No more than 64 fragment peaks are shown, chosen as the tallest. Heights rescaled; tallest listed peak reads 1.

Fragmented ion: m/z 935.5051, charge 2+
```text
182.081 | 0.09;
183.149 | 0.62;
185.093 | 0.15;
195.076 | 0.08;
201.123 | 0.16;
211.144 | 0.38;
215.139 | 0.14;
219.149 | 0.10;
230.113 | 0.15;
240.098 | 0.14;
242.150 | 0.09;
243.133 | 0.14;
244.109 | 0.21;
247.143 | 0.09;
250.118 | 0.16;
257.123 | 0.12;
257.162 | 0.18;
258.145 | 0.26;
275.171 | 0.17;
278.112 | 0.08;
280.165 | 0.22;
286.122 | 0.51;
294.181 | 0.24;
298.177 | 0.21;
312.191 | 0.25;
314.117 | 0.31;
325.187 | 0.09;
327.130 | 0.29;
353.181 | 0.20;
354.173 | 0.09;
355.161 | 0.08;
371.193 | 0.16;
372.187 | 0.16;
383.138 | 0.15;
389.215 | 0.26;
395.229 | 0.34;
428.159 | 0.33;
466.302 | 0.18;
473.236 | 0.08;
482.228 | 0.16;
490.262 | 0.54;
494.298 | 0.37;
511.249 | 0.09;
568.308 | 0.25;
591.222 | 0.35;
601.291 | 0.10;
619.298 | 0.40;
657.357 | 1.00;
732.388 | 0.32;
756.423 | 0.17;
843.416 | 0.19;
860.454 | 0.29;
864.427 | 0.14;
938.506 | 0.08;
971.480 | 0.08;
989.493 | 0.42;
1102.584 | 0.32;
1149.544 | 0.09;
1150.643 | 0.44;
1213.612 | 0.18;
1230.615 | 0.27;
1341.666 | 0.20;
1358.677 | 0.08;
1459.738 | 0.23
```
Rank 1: ISPLTQQLEQLETNQK [almost certain, 99%]
Modified residues: none | Monoisotopic mass: 1868.9844 Da | Precursor mass error: +6.0 ppm | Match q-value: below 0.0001 | Species: Leishmania mexicana | Measured neutral mass: 1868.996 Da | Residues whose order the peaks leave open: I1-S2, Q15-K16
What each peak is: 275.171 is y2, 389.215 is y3, 490.262 is y4, 619.298 is y5, 732.388 is y6, 860.454 is y7, 989.493 is y8, 1102.584 is y9, 1230.615 is y10, 1358.677 is y11, 1459.738 is y12, 201.123 is b2, 298.177 is b3, 257.162 is y2-H2O, 258.145 is y2-NH3, 372.187 is y3-NH3, 473.236 is y4-NH3, 601.291 is y5-H2O, 843.416 is y7-NH3, 971.480 is y8-H2O, 1213.612 is y10-NH3, 1341.666 is y11-NH3, 280.165 is b3-H2O, 494.298 is b5-H2O, 294.181 is int. PLT-H2O, 312.191 is int. PLT, 353.181 is int. QLE-H2O, 371.193 is int. QLE, 568.308 is int. PLTQQ

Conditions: Source species: Leishmania mexicana MHOM/GT/2001/U1103. Proteolytic enzyme: trypsin. Setup: Q Exactive, HCD.